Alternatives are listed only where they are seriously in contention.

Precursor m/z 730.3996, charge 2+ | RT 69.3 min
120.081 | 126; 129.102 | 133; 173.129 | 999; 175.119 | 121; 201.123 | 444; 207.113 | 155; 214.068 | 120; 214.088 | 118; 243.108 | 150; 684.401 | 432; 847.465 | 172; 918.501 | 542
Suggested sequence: TVAGNVAYPLEVAR (fairly confident, 90%)
PTMs: none
Calculated monoisotopic mass: 1458.7831 Da
Bonds covered: 5 of 13
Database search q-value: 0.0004
Measured neutral mass: 1458.785 Da
Residues the ladder does not order: T1-V2, A3-V6, P9-A13
Fragment assignments: 173.129 -> a2, 918.501 -> y8, 201.123 -> b2, 684.401 -> y6, 847.465 -> y7, 243.108 -> int. AGN, 175.119 -> y1

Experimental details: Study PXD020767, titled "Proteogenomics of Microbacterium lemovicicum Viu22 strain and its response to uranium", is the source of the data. The biological source of the sample is Microbacterium sp. LEw-1055. Shotgun proteomics of the bacterium Microbacterium lemovicicum Viu22 exposed to 10 µM uranyl nitrate versus an untreated control, sampled at 30 min, 4 h and 24 h. Proteins were identified against a database derived from the strain's complete genome. Conditions of this sample: strain: Viu22. Digestion enzyme: trypsin. For these measurements the instrument was Q Exactive HF.